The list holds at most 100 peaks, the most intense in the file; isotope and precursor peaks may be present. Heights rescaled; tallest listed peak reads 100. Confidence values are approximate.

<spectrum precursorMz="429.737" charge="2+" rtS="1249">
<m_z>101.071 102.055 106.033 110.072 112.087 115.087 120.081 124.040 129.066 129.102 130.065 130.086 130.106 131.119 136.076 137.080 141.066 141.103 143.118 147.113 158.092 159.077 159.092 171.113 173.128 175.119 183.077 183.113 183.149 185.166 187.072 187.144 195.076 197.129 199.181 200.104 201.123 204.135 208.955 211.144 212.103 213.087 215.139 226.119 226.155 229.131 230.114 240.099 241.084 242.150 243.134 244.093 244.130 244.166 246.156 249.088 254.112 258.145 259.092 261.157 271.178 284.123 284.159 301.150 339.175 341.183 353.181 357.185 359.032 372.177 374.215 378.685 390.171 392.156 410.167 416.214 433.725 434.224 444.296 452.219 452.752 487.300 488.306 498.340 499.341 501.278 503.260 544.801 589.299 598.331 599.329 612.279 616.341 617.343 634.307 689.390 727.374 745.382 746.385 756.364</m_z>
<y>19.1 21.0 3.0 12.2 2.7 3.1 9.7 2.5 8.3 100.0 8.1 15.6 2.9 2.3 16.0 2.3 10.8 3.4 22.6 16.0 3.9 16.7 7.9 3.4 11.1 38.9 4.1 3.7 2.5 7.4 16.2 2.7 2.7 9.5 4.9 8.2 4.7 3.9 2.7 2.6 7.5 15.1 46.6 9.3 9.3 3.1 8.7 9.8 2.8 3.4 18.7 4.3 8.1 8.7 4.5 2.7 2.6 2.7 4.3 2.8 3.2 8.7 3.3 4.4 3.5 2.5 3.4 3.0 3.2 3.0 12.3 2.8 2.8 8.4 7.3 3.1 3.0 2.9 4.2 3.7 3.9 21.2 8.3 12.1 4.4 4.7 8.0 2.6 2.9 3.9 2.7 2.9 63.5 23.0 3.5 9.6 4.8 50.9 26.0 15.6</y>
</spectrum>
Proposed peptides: {"IEEIQAR": "about even, 50%", "LEELQAR": "about even, 50%"}
Measured neutral mass: 857.459 Da
Matched peaks, taking the likeliest candidate: imm. Q = 101.071, imm. E = 102.055, imm. R-NH3 = 112.087, y1-NH3 = 158.092, y1 = 175.119, a2 = 215.139, y2-NH3 = 229.131, b2 = 243.134, y2 = 246.156, y3-NH3 = 357.185, b3 = 372.177, y3 = 374.215, y4 = 487.300, y4 iso1 = 488.306, y5-H2O = 598.331, y5 = 616.341, y5 iso1 = 617.343, y6-H2O = 727.374, y6 = 745.382, y6 iso1 = 746.385

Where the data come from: Digestion of the proteins employed trypsin. Instrument = Q Exactive HF; fragmentation = HCD.